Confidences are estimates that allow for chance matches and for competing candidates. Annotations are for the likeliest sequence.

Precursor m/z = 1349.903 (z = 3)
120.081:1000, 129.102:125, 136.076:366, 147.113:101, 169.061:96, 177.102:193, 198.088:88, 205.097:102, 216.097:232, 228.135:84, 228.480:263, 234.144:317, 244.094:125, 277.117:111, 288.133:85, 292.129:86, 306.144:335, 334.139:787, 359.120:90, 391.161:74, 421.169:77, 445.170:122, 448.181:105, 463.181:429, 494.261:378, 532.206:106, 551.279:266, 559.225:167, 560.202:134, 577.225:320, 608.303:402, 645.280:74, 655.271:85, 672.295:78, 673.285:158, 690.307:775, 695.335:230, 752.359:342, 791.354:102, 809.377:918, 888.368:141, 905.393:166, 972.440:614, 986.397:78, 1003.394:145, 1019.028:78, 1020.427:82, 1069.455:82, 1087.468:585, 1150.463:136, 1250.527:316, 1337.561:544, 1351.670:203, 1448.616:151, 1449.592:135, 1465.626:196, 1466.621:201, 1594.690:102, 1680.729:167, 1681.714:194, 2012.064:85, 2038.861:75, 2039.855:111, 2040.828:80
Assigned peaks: 147.113 -> y_1+, 234.144 -> y_2+, 494.261 -> y_4+, 551.279 -> y_5+, 608.303 -> y_6+, 695.335 -> y_7+, 752.359 -> y_8+, 809.377 -> y_9+, 972.440 -> y_10+, 1087.468 -> y_11+, 1250.527 -> y_12+, 1337.561 -> y_13+, 1465.626 -> y_14+, 334.139 -> b_3+, 463.181 -> b_4+, 577.225 -> b_5+, 690.307 -> b_6+, 905.393 -> b_8+, 1020.427 -> b_9+, 129.102 -> y_1-H2O+, 1069.455 -> y_11-H2O+, 169.061 -> b_2-H2O+, 445.170 -> b_4-H2O+, 560.202 -> b_5-NH3+, 672.295 -> b_6-H2O+, 673.285 -> b_6-NH3+, 888.368 -> b_8-NH3+, 1003.394 -> b_9-NH3+, 1150.463 -> b_10-NH3+, 306.144 -> a_3+, 177.102 -> int. GF-CO, 198.088 -> int. NT-H2O, 205.097 -> int. GF, 216.097 -> int. NT, 228.135 -> int. NL, 244.094 -> int. EN, 277.117 -> int. FE, 292.129 -> int. YQ, 359.120 -> int. DDQ, 391.161 -> int. FEN, 448.181 -> int. GFEN, 120.081 -> imm(F), 136.076 -> imm(Y), 1466.621 -> y_14+ iso1
Ranking:
1) [Acetyl]-SGFENLNTDFYQTSYSIDDQSQQSYDYGGSGGPYSK [99%]
Modifications: acetylation on the N-terminus | Molecular formula: C176H243N43O68 | Theoretical neutral mass: 4046.6879 Da | Matched intensity: 83% | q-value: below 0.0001 | Species: Homo sapiens | Residues whose order the peaks leave open: S1-F3, N7-T8, F10-Q22, P33-Y34

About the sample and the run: The sample under study is from Homo sapiens. Sample details: strain: HEK-293T; material: nuclear extract; extract: mNeonGreen-Trap immunoprecipitation. Proteins were cut into peptides with trypsin. For these measurements the instrument was Orbitrap Exploris 480 and fragmentation was done by HCD.